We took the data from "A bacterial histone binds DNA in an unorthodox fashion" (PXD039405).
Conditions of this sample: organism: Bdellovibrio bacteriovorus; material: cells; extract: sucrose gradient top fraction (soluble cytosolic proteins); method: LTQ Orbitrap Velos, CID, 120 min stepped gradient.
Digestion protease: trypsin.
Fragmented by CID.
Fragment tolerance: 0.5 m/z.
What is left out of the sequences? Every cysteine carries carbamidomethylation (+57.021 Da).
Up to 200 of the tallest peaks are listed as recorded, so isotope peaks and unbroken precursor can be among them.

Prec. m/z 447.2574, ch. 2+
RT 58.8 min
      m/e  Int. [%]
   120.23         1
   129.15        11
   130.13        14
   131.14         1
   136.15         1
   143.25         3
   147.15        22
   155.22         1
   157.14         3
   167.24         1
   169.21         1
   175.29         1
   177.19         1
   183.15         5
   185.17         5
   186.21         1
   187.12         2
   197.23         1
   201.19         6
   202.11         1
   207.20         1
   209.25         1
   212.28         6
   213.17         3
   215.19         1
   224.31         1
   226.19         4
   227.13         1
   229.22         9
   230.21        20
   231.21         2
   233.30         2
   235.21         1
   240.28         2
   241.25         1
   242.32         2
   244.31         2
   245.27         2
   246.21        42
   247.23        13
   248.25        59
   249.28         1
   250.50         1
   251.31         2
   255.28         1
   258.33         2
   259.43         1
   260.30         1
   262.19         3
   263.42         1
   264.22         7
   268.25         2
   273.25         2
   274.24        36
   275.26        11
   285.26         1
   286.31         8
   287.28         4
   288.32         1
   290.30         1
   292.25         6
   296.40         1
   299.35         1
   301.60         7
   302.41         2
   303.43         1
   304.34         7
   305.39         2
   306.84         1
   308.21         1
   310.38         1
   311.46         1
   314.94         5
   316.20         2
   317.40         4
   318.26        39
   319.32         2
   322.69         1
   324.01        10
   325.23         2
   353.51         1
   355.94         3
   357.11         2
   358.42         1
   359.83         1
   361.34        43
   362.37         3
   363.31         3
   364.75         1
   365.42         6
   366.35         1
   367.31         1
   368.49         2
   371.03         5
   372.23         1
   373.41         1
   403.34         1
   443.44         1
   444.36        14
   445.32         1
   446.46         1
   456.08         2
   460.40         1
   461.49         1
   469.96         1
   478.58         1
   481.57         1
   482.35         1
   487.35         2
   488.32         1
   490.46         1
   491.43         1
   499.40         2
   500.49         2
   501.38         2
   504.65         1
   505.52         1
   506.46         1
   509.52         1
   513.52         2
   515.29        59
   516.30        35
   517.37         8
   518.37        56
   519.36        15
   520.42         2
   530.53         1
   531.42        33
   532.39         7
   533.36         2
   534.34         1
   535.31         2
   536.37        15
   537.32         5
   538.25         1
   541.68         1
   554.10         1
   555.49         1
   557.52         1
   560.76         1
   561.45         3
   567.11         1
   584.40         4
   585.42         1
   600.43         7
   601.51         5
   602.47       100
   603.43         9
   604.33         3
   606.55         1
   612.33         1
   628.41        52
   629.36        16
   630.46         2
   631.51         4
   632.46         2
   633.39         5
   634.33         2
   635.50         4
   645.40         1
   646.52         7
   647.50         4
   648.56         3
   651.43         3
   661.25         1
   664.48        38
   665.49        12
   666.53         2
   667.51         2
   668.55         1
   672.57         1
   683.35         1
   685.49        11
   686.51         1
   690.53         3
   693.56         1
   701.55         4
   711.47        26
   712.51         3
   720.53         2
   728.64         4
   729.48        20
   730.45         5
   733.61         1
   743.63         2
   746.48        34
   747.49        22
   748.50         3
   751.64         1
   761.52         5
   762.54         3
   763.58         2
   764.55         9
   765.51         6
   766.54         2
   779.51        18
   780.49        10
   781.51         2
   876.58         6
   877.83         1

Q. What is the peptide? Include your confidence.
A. QYAVALTK (95%)

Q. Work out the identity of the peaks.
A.
147.15,y1
248.25,y2
361.34,y3
531.42,y5
602.47,y6
292.25,b2
646.52,b6
129.15,y1-H2O
130.13,y1-NH3
230.21,y2-H2O
274.24,b2-H2O
444.36,b4-H2O
628.41,b6-H2O
729.48,b7-H2O
264.22,a2
362.37,y3 isotope
532.39,y5 isotope
603.43,y6 isotope

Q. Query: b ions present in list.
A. b2 and b6.

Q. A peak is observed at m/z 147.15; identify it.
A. The peak at m/z 147.15 belongs to y1, i.e. the last residue (K), charge 1+.